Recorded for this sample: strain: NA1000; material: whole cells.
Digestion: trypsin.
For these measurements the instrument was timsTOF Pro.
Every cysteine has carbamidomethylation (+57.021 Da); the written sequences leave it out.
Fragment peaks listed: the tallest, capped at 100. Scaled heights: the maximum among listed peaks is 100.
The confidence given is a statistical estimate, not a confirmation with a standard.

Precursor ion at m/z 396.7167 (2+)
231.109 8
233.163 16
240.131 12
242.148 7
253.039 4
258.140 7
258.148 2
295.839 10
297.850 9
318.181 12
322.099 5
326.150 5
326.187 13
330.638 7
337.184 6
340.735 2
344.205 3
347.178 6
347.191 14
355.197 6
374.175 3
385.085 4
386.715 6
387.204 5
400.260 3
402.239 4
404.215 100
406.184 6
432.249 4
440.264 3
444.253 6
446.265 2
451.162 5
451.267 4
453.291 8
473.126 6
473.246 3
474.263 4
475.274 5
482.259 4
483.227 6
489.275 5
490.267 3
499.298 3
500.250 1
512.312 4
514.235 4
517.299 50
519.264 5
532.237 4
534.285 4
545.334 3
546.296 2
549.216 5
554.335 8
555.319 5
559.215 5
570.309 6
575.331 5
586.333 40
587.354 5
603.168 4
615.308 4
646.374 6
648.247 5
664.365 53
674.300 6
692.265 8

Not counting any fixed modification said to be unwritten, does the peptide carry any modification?
None to report.

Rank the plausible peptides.
GAFLGAEK
Confidence in the match: 95%
Not ruled out: nothing close

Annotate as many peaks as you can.
internal-LGA at 242.148, y2-H2O at 258.148, internal-FLG at 318.181, y3 at 347.191, y4 at 404.215, y5 at 517.299, y6 at 664.365

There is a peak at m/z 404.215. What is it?
The ion y4 gives the peak at m/z 404.215; it corresponds to the last 4 residues (GAEK), charge 1+.

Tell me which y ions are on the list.
y3, y4, y5 and y6.